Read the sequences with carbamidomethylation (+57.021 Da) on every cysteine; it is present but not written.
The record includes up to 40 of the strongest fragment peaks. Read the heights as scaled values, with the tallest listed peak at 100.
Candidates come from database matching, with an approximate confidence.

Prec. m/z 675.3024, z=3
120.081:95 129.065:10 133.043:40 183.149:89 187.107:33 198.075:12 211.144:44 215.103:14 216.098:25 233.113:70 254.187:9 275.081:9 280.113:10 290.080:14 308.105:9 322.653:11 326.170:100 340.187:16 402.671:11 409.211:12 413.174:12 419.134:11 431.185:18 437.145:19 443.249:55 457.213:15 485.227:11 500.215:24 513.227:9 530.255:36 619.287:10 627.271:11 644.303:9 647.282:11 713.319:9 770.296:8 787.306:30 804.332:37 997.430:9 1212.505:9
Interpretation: TNTNVNCPIECFMPLDV - 0.90
Monoisotopic mass: 2022.8849 Da
Matched intensity: 82%
Cleavages seen: 7 of 16
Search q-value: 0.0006
Protein: Fibronectin (FN1, P02751)
Protein positions: 2452-2468
Taxon: Homo sapiens
Cleavage: one end was not made by the enzyme
Residues whose order the peaks leave open: T1-N2, T3-N4, P8-M13, P14-L15, D16-V17
Peak assignments:
233.113 y(2)+ +DV
443.249 y(4)+ +PL
216.098 b(2)+ +TN
431.185 b(4)+ +TN
530.255 b(5)+ +V
644.303 b(6)+ +N
804.332 b(7)+ +C
215.103 y(2)-H2O+
413.174 b(4)-H2O+
513.227 b(5)-NH3+
627.271 b(6)-NH3+
787.306 b(7)-NH3+
997.430 b(9)-NH3+
183.149 internal-PI-CO
211.144 internal-PI
275.081 internal-NC
280.113 internal-CF-CO
290.080 internal-EC
308.105 internal-CF
326.170 internal-PLD
340.187 internal-PIE
457.213 internal-MPLD
500.215 internal-CPIE
647.282 internal-PIECF
120.081 imm. F
133.043 imm. C(cam)

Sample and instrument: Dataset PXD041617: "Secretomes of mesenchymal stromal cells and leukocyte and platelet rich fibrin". The sample derives from Homo sapiens. Recorded for this sample: material: L-PRF conditioned medium; extract: conditioned medium, 3 kDa ultrafiltration. The proteins had been digested by trypsin. The instrument in this experiment was LTQ Orbitrap Elite; ions were fragmented by HCD.